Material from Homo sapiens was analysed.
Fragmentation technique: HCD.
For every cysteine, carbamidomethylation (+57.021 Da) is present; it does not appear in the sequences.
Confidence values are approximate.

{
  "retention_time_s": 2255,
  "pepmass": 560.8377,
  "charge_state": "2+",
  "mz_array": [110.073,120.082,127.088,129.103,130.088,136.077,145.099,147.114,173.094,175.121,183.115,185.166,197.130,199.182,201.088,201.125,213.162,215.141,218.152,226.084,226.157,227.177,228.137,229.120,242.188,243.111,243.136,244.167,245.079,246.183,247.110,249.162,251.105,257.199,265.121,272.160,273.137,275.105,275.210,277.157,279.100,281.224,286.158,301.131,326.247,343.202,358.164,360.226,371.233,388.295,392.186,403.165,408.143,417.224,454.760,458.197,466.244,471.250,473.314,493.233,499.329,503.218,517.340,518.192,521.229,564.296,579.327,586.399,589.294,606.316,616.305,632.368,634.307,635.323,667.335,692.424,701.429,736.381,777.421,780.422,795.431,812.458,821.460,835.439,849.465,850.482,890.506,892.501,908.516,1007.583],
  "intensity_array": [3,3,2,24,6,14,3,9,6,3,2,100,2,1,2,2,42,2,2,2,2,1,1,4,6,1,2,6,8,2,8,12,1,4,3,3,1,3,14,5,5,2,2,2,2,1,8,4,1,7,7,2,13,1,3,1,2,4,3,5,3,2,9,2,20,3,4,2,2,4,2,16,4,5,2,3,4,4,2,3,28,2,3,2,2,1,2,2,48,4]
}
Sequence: LVLYDELKK 50%; LVLYDEIKK 50%
The sequence fits with Ile and with Leu.
Fragment matches for the leading candidate: y1 = 147.114 | y2 = 275.210 | y3 = 388.295 | y4 = 517.340 | y5 = 632.368 | y6 = 795.431 | y7 = 908.516 | y7^2 = 454.760 | y8 = 1007.583 | b2 = 213.162 | b3 = 326.247 | y1-H2O = 129.103 | y1-NH3 = 130.088 | y2-H2O = 257.199 | y4-H2O = 499.329 | y6-H2O = 777.421 | y7-H2O = 890.506 | a2 = 185.166 | EL-CO internal = 215.141 | LK internal = 242.188 | EL internal = 243.136 | DE internal = 245.079 | LY-CO internal = 249.162 | YD-CO internal = 251.105 | LY internal = 277.157 | YD internal = 279.100 | DEL internal = 358.164 | ELK internal = 371.233 | LYD internal = 392.186 | YDE internal = 408.143 | LYDE internal = 521.229 | imm(Y) = 136.077